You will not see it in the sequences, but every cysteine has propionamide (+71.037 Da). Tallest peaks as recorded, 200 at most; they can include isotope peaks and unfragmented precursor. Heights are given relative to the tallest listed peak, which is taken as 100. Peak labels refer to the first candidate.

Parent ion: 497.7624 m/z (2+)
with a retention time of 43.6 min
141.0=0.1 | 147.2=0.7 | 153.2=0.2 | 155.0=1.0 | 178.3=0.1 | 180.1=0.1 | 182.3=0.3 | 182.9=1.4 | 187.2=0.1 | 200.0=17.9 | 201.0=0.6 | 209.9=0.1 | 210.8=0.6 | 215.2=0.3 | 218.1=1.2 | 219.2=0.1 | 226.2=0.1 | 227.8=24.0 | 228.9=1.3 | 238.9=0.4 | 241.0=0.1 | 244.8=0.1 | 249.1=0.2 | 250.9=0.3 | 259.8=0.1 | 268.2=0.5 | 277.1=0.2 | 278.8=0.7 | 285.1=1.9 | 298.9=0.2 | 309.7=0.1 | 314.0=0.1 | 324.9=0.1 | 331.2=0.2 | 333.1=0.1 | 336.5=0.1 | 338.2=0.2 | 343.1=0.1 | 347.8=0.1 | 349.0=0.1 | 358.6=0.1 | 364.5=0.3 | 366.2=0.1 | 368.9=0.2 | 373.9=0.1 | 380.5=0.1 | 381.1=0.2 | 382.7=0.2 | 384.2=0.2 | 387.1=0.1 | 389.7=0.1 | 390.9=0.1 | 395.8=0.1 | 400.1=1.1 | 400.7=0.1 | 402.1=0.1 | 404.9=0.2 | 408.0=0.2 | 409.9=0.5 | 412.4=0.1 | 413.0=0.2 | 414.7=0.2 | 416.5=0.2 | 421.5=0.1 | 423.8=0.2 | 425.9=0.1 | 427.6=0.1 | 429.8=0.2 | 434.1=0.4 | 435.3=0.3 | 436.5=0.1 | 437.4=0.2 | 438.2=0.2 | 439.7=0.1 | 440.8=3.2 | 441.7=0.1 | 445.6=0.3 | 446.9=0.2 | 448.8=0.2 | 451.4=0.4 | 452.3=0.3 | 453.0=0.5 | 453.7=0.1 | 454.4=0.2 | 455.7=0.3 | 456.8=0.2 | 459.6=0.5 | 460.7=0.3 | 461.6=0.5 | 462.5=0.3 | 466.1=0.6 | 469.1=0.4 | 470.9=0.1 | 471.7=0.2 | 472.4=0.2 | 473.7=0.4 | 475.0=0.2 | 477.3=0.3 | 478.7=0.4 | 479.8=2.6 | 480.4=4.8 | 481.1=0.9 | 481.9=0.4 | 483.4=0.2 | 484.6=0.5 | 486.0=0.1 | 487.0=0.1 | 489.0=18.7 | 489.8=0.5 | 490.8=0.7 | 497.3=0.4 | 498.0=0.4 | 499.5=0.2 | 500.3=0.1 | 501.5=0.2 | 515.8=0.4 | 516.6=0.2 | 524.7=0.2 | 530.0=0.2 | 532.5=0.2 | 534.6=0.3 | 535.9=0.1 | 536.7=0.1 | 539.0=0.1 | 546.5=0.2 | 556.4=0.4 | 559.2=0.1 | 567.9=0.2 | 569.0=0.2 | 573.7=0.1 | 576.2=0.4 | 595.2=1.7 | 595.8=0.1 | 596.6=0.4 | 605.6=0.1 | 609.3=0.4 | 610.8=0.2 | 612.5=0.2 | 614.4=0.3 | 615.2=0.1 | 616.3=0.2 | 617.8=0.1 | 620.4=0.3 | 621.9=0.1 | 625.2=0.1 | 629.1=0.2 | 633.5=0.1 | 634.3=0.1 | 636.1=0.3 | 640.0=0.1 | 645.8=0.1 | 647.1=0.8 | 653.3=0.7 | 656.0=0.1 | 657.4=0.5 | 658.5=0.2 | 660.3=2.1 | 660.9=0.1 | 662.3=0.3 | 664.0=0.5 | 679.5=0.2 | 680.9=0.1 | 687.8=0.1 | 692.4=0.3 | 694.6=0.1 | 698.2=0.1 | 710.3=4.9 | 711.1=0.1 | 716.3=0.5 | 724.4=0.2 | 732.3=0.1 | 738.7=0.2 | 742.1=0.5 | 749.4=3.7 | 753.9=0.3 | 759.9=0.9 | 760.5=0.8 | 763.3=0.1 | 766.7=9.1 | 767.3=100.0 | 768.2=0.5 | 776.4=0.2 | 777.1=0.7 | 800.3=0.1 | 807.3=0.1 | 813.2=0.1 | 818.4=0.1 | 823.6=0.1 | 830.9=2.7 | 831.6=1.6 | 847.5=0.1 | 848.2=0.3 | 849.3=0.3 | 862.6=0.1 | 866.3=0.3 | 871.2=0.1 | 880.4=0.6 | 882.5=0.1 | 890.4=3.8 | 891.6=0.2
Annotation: a2 or y2-H2O (200.0); y8++ (440.8); y6 (710.3); y6 13C (711.1); y7 (767.3); y7 13C (768.2)
Top candidate: NLGDTYLAK, confident, 99%
Modifications: none
Elemental formula: C44H71N11O15
Calculated mass: 993.5131 Da
Share of listed intensity explained: 50%
Bonds covered: 3 of 8
From protein: Bacterioferritin (Defa_09500, A0ABQ0E6V6)
Neutral mass: 993.510 Da

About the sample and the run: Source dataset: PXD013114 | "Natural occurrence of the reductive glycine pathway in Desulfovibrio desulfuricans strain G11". Source organism: Desulfovibrio falkowii. Tests whether Desulfovibrio desulfuricans strain G11 fixes CO2 through the reductive glycine pathway. Label-free proteomes of cells grown autotrophically (H2/CO2/sulphate) were compared with cells grown heterotrophically with added acetate (acetate/H2/CO2/sulphate), in biological replicates; only two heterotrophic runs are in this set. Cleavage enzyme: trypsin. The fragmentation method was CID, and the measurements were made on LTQ Orbitrap. MS2 resolution: low (0.5 m/z tolerance).